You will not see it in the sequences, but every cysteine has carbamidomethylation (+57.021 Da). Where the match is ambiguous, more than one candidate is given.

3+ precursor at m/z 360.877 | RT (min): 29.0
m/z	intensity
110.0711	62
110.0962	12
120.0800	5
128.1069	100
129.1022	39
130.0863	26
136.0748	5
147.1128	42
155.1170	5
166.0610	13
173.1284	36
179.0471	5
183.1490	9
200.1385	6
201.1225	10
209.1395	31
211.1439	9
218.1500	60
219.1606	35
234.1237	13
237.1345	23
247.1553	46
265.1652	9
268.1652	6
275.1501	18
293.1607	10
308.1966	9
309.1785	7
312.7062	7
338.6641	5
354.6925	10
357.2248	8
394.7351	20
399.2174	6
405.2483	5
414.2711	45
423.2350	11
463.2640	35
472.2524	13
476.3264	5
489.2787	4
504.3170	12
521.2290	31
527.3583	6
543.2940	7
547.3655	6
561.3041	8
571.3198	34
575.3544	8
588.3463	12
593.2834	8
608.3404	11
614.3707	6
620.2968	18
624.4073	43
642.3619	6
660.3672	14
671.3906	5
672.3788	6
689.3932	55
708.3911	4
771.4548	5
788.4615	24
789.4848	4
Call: [Acetyl]-LHVTVRDAK [0.99]
Mods: acetylation on the N-terminus; Formula: C47H81N15O14; Monoisotopic mass: 1079.6087 Da; Bonds covered: 7 of 8; Source protein: Protein kinase C alpha type (PRKCA, P17252); Residues: 173-181; Taxon: Homo sapiens; Observed mass: 1079.609 Da
Marked peaks:
| m/z | ion |
|---|---|
| 110.0711 | immonium H |
| 128.1069 | a1 |
| 129.1022 | y1-H2O |
| 130.0863 | y1-NH3 |
| 147.1128 | y1 |
| 200.1385 | y2-H2O |
| 201.1225 | y2-NH3 |
| 209.1395 | HV-CO internal |
| 218.1500 | y2 |
| 237.1345 | HV internal |
| 265.1652 | a2 |
| 275.1501 | b2-H2O |
| 293.1607 | b2 |
| 309.1785 | y8+++ |
| 357.2248 | TVR internal |
| 394.7351 | y7++ |
| 423.2350 | b7-H2O++ |
| 463.2640 | y8++ |
| 472.2524 | y4-NH3 |
| 489.2787 | y4 |
| 571.3198 | y5-NH3 |
| 588.3463 | y5 |
| 689.3932 | y6 |
| 788.4615 | y7 |

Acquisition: Origin (species): Homo sapiens. The peptides result from digestion with trypsin. Fragmentation method: HCD.